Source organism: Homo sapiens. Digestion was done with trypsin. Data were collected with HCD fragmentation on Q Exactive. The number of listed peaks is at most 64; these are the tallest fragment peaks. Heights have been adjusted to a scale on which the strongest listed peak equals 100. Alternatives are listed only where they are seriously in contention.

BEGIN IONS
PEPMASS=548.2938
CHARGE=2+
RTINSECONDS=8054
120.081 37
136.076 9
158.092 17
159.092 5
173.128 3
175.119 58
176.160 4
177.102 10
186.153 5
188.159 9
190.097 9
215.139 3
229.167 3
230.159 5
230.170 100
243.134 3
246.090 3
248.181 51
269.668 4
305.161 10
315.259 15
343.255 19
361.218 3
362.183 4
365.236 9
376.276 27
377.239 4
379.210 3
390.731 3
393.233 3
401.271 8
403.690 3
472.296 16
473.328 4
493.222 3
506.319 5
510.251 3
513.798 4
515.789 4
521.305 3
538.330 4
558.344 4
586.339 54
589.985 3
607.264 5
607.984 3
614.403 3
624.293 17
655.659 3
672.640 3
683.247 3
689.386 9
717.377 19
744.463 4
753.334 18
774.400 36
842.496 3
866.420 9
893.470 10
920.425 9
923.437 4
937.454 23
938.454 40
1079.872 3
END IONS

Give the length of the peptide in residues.
Length: 7 residues.

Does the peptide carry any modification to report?
Yes. Modification(s): a TMT 6/10/11-plex tag on the N-terminus.

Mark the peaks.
[(230.17, "tag ion"), (175.12, "y1+"), (586.34, "b3+"), (120.08, "imm(F)"), (774.40, "b5+"), (343.26, "b1+"), (717.38, "b4+"), (753.33, "y6+"), (624.29, "y5+"), (158.09, "y1-NH3+"), (472.30, "b2+"), (315.26, "a1+"), (305.16, "y2-NH3+"), (689.39, "a4+"), (607.26, "y5-NH3+"), (362.18, "y3-NH3+"), (558.34, "a3+"), (493.22, "y4-NH3+"), (379.21, "y3+"), (510.25, "y4+"), (246.09, "internal NM")]

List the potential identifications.
1. [TMT6plex]-LENMGFR | 99%

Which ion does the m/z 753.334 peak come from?
The peak at m/z 753.334 belongs to y6+, i.e. the last 6 residues (ENMGFR), charge 1+.

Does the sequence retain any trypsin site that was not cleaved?
Missed sites: 0.

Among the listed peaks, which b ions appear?
b1, b2, b3, b4 and b5.

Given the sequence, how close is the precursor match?
That is an error of -1.4 ppm, since the calculated m/z is 548.2946.